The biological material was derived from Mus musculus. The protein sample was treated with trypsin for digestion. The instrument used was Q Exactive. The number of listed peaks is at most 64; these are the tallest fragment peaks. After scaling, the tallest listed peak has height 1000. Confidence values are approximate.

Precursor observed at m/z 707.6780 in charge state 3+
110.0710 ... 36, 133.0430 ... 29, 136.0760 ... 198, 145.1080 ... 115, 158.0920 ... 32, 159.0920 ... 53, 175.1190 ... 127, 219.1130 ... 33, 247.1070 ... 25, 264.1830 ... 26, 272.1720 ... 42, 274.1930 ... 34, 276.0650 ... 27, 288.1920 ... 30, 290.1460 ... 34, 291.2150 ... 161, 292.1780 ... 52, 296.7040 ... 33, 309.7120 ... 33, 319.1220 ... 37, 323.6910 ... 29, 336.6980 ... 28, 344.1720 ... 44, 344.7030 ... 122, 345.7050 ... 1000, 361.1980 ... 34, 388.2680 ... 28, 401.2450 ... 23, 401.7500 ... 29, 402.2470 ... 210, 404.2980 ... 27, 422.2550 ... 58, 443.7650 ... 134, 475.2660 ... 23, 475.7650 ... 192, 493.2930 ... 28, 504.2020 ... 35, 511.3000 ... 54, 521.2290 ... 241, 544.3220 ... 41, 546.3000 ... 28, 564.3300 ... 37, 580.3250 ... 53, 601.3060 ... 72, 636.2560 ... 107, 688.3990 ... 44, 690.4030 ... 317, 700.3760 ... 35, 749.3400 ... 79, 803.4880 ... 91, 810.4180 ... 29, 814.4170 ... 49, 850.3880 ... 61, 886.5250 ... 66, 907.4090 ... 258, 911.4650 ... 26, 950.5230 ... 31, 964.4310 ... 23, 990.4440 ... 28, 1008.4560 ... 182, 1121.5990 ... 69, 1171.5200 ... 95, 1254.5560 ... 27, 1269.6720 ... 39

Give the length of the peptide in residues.
15 residues in total.

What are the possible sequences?
- [iTRAQ4plex]-K[iTRAQ4plex]GTDIM[Oxidation]YTGTLDC[Carbamidomethyl]WR - 90%

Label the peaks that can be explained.
133.0430 Imm-C(cam); 136.0760 Imm-Y; 145.1080 tag ion; 158.0920 y1-17; 159.0920 Imm-W; 175.1190 y1; 276.0650 int. DC[Carbamidomethyl]; 288.1920 b3^2+; 336.6980 b4-18^2+; 344.1720 y2-17; 345.7050 b4^2+; 361.1980 y2; 402.2470 b5^2+; 475.7650 b6^2+; 504.2020 y3-17; 521.2290 y3; 636.2560 y4; 690.4030 b4; 749.3400 y5; 803.4880 b5; 850.3880 y6; 886.5250 b6-64; 907.4090 y7; 950.5230 b6; 990.4440 y8-18; 1008.4560 y8; 1171.5200 y9; 1254.5560 y10-64

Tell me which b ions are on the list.
b3, b4, b5 and b6.

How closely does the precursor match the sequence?
From the calculated m/z, 707.6831, an error of -7.2 ppm follows.